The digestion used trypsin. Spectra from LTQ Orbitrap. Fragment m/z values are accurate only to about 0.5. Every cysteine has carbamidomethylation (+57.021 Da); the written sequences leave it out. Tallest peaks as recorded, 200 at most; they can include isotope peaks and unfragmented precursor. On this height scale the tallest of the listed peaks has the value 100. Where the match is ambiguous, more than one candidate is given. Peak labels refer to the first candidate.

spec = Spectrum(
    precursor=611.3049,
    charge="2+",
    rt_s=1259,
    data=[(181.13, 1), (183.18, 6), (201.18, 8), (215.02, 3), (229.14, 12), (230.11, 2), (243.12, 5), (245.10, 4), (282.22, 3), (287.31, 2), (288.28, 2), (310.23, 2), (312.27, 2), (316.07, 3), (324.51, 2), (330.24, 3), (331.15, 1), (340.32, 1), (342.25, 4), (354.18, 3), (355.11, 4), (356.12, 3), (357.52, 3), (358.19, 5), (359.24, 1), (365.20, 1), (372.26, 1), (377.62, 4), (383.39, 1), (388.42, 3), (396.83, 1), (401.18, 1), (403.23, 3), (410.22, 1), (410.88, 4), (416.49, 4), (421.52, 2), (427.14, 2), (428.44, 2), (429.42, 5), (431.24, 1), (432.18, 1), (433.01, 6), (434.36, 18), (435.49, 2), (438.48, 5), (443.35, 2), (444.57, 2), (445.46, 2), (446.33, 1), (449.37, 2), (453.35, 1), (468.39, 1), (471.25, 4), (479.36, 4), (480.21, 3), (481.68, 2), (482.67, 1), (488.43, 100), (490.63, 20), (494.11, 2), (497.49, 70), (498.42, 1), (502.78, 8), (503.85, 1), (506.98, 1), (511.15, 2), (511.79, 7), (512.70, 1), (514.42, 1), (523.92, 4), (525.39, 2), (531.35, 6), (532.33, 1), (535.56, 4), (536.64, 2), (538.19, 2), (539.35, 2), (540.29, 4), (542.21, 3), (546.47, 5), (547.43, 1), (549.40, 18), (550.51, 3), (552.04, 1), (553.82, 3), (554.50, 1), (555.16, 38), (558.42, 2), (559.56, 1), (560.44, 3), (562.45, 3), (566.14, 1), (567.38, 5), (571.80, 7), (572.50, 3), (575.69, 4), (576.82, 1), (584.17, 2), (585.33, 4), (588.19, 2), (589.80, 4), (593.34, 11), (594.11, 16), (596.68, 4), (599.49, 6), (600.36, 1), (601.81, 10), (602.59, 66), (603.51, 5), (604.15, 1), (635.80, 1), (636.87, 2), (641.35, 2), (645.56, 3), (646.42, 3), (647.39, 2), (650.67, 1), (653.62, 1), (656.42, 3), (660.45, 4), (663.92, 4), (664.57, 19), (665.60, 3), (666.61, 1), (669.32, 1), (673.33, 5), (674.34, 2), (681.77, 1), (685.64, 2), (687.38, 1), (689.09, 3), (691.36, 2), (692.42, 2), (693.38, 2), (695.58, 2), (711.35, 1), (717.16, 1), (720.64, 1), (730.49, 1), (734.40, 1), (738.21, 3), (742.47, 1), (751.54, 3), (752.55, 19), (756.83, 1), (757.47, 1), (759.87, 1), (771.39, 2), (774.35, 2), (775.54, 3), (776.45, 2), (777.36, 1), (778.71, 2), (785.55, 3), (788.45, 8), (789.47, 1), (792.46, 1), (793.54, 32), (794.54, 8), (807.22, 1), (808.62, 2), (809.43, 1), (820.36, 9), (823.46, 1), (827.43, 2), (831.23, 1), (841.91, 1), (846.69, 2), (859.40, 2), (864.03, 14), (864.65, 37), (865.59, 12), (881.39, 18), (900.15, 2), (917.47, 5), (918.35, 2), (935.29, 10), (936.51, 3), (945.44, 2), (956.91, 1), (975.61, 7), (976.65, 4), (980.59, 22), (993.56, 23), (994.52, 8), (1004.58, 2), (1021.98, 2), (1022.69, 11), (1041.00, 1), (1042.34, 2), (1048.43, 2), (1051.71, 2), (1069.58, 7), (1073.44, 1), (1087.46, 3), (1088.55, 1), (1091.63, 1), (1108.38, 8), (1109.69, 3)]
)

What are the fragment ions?
287.31 is y2, 434.36 is y3, 549.40 is y4, 664.57 is y5, 793.54 is y6, 864.65 is y7, 993.56 is y8, 497.49 is y8²⁺, 555.16 is y9²⁺, 229.14 is b2, 358.19 is b3, 673.33 is b6, 788.45 is b7, 935.29 is b8, 1069.58 is b9, 646.42 is y5-H2O, 488.43 is y8-H2O²⁺, 540.29 is b5-H2O, 917.47 is b8-H2O, 201.18 is a2, 330.24 is a3, 602.59 is parent-H2O²⁺, 359.24 is b3 isotope, 435.49 is y3 isotope, 550.51 is y4 isotope, 647.39 is y5-H2O isotope, 665.60 is y5 isotope, 674.34 is b6 isotope, 789.47 is b7 isotope, 794.54 is y6 isotope, 865.59 is y7 isotope, 918.35 is b8-H2O isotope, 994.52 is y8 isotope

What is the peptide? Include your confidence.
LDEAEDDFK[Label:13C(6)]K[Label:13C(6)] - 99%